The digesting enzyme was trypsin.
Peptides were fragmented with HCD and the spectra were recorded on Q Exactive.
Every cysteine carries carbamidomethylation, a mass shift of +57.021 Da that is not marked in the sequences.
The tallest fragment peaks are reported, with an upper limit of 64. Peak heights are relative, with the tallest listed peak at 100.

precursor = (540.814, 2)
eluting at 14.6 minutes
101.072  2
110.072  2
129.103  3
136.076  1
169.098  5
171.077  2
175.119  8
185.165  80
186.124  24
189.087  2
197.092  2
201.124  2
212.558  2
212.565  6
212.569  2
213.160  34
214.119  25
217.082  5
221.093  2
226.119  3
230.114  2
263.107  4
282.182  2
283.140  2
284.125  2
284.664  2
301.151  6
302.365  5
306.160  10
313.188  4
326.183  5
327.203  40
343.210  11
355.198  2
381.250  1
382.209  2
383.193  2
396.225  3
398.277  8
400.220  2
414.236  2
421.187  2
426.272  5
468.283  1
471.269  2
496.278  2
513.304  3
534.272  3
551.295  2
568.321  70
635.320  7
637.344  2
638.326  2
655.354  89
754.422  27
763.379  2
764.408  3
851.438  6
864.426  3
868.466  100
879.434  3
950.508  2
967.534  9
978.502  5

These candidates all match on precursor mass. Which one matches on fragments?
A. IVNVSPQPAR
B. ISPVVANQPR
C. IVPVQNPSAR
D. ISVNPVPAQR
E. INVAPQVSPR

Option A.

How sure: 0.99
Peak labels: y8 at 868.466, y6 at 655.354, a2 at 185.165, y5 at 568.321, b3 at 327.203, b2 at 213.160, y7 at 754.422, internal-VN at 214.119, internal-VN-28 at 186.124, y3 at 343.210, y9 at 967.534, y1 at 175.119, a4 at 398.277, internal-NVS at 301.151, y8-17 at 851.438, y3-17 at 326.183, b4 at 426.272, internal-PA at 169.098, internal-VNV at 313.188, b5 at 513.304, internal-PQ at 226.119, internal-NVS-18 at 283.140, y5-17 at 551.295, imm Q at 101.072, y6-17 at 638.326, y5(2+) at 284.664, y9-17 at 950.508, b5-17 at 496.278, y6-18 at 637.344, y4 at 471.269, internal-VNVS at 400.220